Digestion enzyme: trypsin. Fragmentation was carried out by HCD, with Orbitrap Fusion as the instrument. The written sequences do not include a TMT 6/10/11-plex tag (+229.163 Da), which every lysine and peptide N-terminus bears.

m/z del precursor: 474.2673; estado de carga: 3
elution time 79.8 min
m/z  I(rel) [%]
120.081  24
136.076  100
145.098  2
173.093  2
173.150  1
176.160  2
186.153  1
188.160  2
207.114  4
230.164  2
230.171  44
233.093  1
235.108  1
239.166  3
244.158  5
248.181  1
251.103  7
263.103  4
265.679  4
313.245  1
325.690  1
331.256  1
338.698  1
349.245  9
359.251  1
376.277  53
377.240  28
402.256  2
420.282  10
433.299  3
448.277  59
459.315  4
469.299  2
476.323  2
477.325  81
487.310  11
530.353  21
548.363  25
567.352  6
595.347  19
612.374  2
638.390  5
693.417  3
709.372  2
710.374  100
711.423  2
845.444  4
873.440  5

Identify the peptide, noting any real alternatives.
FAFDYATK, near certain

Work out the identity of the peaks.
376.277: y1; 477.325: y2; 239.166: y2(2+); 548.363: y3; 711.423: y4; 377.240: b1; 448.277: b2; 595.347: b3; 710.374: b4; 873.440: b5; 359.251: y1-NH3; 459.315: y2-H2O; 230.164: y2-H2O(2+); 530.353: y3-H2O; 265.679: y3-H2O(2+); 693.417: y4-H2O; 349.245: a1; 420.282: a2; 567.352: a3; 845.444: a5; 145.098: int(AT-CO); 173.093: int(AT); 207.114: int(YA-CO); 235.108: int(YA); 263.103: int(FD); 120.081: Imm-F; 136.076: Imm-Y; 230.171: tag ion

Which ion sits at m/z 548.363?
The peak at m/z 548.363 is assigned to y3, which represents the last 3 residues (ATK), charge 1+.

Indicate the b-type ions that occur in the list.
b1, b2, b3, b4 and b5.

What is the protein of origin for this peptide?
Isocitric dehydrogenase subunit beta (Idh3b, Q9VD58), residues 189 to 196.